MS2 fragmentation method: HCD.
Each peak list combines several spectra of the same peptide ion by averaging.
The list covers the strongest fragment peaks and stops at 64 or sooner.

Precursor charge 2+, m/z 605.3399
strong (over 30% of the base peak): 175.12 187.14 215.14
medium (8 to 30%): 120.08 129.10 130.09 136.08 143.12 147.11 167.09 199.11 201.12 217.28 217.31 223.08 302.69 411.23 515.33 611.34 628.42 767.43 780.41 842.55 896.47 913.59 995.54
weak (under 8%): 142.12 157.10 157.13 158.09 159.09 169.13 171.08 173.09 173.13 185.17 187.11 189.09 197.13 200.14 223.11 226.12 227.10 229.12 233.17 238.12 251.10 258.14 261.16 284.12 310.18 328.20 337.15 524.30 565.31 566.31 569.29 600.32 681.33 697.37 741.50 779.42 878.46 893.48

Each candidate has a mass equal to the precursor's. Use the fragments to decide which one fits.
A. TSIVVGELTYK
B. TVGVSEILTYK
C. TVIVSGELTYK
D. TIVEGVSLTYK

(D)

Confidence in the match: 0.85
Close rivals: TLVEGVSLTYK (0.10)
Peak annotations (top candidate): 129.10 (y1-H2O+); 130.09 (y1-NH3+); 136.08 (imm(Y)); 147.11 (y1+); 187.14 (a2+); 197.13 (b2-H2O+); 215.14 (b2+); 310.18 (y2+); 411.23 (y3+); 524.30 (y4+); 611.34 (y5+); 767.43 (y7+); 878.46 (y8-H2O+); 896.47 (y8+); 995.54 (y9+)